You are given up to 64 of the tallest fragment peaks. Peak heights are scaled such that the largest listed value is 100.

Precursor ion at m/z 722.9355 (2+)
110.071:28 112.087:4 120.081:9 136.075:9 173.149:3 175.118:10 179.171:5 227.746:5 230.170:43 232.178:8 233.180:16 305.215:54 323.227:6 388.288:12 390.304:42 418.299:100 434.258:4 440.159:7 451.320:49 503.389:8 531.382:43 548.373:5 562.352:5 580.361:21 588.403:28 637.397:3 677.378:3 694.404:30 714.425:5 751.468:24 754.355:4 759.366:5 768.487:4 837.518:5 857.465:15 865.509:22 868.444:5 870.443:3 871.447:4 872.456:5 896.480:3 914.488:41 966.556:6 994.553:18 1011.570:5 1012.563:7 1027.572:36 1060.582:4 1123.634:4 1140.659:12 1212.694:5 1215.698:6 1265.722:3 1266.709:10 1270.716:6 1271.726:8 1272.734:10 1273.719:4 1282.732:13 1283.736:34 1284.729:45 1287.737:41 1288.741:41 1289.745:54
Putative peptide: (tmtpro)-LLGYNEK(tmtpro)
How sure: 0.99
Modified residues: a TMTpro tag on the N-terminus and a TMTpro tag on K7; Elemental formula: C54[13C]14H111N11[15N]4O18; Precursor error: -1.3 ppm; Intensity explained: 53%; Bond coverage: 6 of 6; Observed mass: 1443.856 Da
Peak labels: b1 = 418.299 | whole tag = 305.215 | y1 = 451.320 | b2 = 531.382 | a1 = 390.304 | y5 = 914.488 | y6 = 1027.572 | y3 = 694.404 | b3 = 588.403 | b4 = 751.468 | b5 = 865.509 | y2 = 580.361 | b6 = 994.553 | y4 = 857.465 | immonium Y = 136.075 | a2 = 503.389 | a6 = 966.556 | y2-H2O = 562.352 | parent-NH3 2+ = 714.425 | a5 = 837.518 | y3-NH3 = 677.378 | y5-H2O = 896.480

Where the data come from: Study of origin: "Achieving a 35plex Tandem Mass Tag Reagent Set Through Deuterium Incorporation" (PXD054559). The origin of the sample is Homo sapiens. Experimental condition: material: cells. Peptides were produced with trypsin as the protease. Fragmentation technique: HCD.